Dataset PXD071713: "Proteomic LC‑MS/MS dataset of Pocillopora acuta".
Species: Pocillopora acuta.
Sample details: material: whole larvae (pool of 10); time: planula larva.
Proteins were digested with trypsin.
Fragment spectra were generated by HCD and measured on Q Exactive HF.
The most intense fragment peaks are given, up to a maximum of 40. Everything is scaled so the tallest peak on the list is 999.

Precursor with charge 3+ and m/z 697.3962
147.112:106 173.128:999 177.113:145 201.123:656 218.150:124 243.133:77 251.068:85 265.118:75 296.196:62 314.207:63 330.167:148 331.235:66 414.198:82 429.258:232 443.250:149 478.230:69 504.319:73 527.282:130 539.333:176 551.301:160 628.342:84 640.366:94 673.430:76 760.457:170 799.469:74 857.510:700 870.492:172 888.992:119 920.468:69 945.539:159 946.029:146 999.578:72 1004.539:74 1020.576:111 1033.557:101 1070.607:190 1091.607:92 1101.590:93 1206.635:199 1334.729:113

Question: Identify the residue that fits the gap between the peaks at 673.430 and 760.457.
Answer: The gap equals 87.027 and corresponds to serine (S), which has a residue mass of 87.032.

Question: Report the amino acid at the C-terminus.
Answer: That is lysine (K).

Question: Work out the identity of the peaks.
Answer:
m/z 147.112: y1 +K
m/z 218.150: y2 +A
m/z 331.235: y3 +I
m/z 673.430: y6 +TQL
m/z 760.457: y7 +S
m/z 857.510: y8 +P
m/z 429.258: y8++
m/z 1020.576: y9 +Y
m/z 1091.607: y10 +A
m/z 1206.635: y11 +D
m/z 1334.729: y12 +K
m/z 888.992: y16++
m/z 945.539: y17++ +I
m/z 201.123: b2 +TV
m/z 314.207: b3 +I
m/z 999.578: b9
m/z 1070.607: b10 +A
m/z 296.196: b3-H2O
m/z 173.128: a2
m/z 243.133: internal LE
m/z 330.167: internal SLE
m/z 414.198: internal PSTQ
m/z 443.250: internal ISLE
m/z 478.230: internal KDAY
m/z 527.282: internal PSTQL
m/z 640.366: internal PSTQLI

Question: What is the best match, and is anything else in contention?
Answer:
#1 TVISLEIKDAYPSTQLIAK (firm, 99%)

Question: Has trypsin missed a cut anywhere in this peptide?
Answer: Cleavage did not occur after K8; the total is 1.